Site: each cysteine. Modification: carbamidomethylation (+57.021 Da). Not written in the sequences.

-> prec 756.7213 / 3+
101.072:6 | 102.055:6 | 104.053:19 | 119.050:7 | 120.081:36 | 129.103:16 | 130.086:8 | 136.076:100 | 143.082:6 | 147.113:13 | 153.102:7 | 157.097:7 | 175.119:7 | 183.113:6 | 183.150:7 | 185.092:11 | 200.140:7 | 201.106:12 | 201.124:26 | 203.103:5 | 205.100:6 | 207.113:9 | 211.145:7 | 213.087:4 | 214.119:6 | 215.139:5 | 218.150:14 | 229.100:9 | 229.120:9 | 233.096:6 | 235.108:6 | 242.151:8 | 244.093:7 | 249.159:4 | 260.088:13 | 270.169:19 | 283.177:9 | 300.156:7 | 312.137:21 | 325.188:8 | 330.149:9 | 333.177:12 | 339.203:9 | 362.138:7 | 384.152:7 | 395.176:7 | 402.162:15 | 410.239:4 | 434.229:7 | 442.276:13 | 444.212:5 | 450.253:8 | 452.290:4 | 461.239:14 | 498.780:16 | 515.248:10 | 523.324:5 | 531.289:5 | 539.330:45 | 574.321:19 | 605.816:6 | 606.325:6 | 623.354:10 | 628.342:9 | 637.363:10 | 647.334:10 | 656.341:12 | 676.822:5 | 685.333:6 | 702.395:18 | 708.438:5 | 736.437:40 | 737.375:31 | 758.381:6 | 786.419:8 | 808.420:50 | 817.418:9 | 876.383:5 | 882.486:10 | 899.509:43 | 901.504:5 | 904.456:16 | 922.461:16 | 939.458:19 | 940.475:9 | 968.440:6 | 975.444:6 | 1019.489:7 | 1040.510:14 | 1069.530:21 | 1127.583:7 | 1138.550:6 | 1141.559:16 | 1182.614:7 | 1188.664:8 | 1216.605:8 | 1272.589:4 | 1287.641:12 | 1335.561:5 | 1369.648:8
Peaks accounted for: [(136.08, "Imm-Y"), (808.42, "y7"), (899.51, "b8"), (736.44, "b7"), (737.38, "y6"), (201.12, "y2-NH3"), (312.14, "int PMT-H2O"), (1069.53, "y19-NH3++"), (574.32, "y5"), (104.05, "Imm-M"), (939.46, "y8"), (1141.56, "y10"), (129.10, "y1-H2O"), (461.24, "y4"), (218.15, "y2"), (1040.51, "y9"), (147.11, "y1"), (333.18, "y3"), (201.11, "int PM-CO"), (185.09, "int TT-H2O"), (882.49, "b8-NH3"), (623.35, "int PLQANV"), (637.36, "b6"), (207.11, "int AY-CO"), (229.10, "int PM"), (330.15, "int PMT"), (339.20, "int PLQ"), (1369.65, "y12"), (242.15, "int LQ"), (130.09, "y1-NH3"), (183.15, "a2"), (211.15, "b2"), (244.09, "int QD"), (1127.58, "b10"), (200.14, "y2-H2O"), (101.07, "Imm-Q"), (235.11, "int AY"), (685.33, "y12++"), (233.10, "int MT"), (205.10, "int MT-CO"), (214.12, "int NV"), (708.44, "a7"), (444.21, "y4-NH3"), (523.32, "b5"), (676.82, "y12-NH3++"), (203.10, "int TT"), (1272.59, "y11"), (410.24, "int PLQA"), (452.29, "b4")]
Putative peptide: LPLQANVYPMTTMAYIQDAK
How sure: 0.99
Mods: none
Formula: C102H162N24O30S2
Calculated mass: 2267.1330 Da
Error: +4.0 ppm
Bonds covered: 17 of 19
Protein: Alpha-mannosidase 2 (MAN2A1, Q16706)
Location: 910-929
Organism: Homo sapiens
Order taken from the database: L1-P2, L3-Q4

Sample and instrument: Sample origin: Homo sapiens. Sample conditions: material: cell line; strain: IOSE7675. The protein sample was treated with trypsin for digestion. Fragmentation type: HCD.